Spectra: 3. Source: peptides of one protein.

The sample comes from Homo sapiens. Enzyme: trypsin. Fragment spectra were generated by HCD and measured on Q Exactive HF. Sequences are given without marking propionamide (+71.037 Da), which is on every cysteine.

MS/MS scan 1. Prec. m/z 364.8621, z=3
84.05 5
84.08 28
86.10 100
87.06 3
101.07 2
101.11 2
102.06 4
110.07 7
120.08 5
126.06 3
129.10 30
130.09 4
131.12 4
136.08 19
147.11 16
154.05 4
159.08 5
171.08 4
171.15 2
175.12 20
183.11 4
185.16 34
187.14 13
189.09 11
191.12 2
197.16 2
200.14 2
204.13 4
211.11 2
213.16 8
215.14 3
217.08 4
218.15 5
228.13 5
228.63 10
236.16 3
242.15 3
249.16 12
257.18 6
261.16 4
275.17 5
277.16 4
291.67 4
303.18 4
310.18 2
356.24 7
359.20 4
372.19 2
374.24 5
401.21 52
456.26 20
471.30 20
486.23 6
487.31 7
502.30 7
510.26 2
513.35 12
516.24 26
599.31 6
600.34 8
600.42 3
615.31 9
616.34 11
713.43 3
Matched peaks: 175.12 = y1 +R, 471.30 = y4 +PAK, 236.16 = y4++, 600.34 = y5 +E, 713.43 = y6 +I, 217.08 = b2 +SE, 356.24 = y3-H2O, 291.67 = y5-H2O++, 189.09 = a2, 84.05 = imm. E-H2O, 84.08 = imm. K-NH3, 86.10 = imm. L/I, 101.11 = imm. K, 102.06 = imm. E, 136.08 = imm. Y
Match: SEYIEPAKR [almost certain]

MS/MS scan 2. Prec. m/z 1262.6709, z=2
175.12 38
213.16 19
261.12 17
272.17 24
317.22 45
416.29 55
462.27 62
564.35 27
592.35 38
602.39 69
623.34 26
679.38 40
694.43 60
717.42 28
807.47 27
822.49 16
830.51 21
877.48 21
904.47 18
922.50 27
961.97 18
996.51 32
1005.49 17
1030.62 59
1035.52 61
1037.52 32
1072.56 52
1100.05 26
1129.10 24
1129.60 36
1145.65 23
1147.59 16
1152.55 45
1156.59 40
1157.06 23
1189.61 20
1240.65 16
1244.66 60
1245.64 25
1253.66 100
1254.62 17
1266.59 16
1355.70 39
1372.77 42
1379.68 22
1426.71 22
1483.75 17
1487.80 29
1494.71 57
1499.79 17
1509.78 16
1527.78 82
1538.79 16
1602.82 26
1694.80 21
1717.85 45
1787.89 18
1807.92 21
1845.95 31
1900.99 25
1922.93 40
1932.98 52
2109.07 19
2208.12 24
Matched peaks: 317.22 = y3 +GLK, 416.29 = y4 +V, 602.39 = y6 +SV, 717.42 = y7 +D, 830.51 = y8 +L, 1030.62 = y10 +SL, 1145.65 = y11 +D, 1372.77 = y13 +NL, 1487.80 = y14 +D, 1602.82 = y15 +D, 1717.85 = y16 +D, 1845.95 = y17 +K, 1932.98 = y18 +S, 1035.52 = y19++ +H, 1100.05 = y20++ +E, 1156.59 = y21++ +L, 213.16 = b2 +LV, 592.35 = b5 +LEH, 679.38 = b6 +S, 807.47 = b7 +K, 922.50 = b8 +D, 1037.52 = b9 +D, 1152.55 = b10 +D, 1266.59 = b11 +N, 1379.68 = b12 +L, 1494.71 = b13 +D, 1694.80 = b15 +SL, 1807.92 = b16 +L, 904.47 = b16++, 1922.93 = b17 +D, 961.97 = b17++, 1005.49 = b18++ +S, 2109.07 = b19 +V, 2208.12 = b20 +V, 1189.61 = b22++ +GL, 1147.59 = y21-H2O++, 564.35 = a5, 1253.66 = p-H2O++
Match: LVLEHSKDDDNLDSLLDSVVGLK [almost certain]

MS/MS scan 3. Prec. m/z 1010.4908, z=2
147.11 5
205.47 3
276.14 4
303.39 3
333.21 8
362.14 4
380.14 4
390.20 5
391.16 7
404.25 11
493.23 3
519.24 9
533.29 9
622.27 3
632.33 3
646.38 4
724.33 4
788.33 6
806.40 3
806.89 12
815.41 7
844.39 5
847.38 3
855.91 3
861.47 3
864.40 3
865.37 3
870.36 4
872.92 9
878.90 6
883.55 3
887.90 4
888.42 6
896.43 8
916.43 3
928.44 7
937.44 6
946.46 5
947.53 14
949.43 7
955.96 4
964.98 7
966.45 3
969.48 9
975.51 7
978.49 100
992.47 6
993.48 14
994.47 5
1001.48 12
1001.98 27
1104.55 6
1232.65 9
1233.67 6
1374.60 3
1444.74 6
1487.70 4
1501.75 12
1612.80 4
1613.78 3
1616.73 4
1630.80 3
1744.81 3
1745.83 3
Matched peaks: 147.11 = y1 +K, 333.21 = y3 +SV, 404.25 = y4 +A, 533.29 = y5 +E, 646.38 = y6 +I, 861.47 = y9 +SGA, 975.51 = y10 +N, 1104.55 = y11 +E, 1232.65 = y12 +K, 1444.74 = y14 +PD, 1501.75 = y15 +G, 815.41 = y16++ +Q, 872.92 = y17++ +D, 276.14 = b2 +M[+15.9949]K, 391.16 = b3 +D, 788.33 = b7, 916.43 = b8 +K, 1374.60 = b13, 1487.70 = b14 +I, 1616.73 = b15 +E, 844.39 = b16++ +A, 887.90 = b17++ +S, 937.44 = b18++ +V, 806.40 = y16-H2O++, 806.89 = y16-NH3++, 864.40 = y17-NH3++, 724.33 = b7-CH4SO, 878.90 = b17-H2O++, 928.44 = b18-H2O++, 978.49 = p-CH4SO++, 1001.48 = p-H2O++, 1001.98 = p-NH3++
Match: M[+15.9949]KDQGPDKENSGAIEASVK [almost certain]

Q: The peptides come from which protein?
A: Protein virilizer homolog (VIRMA, Q69YN4).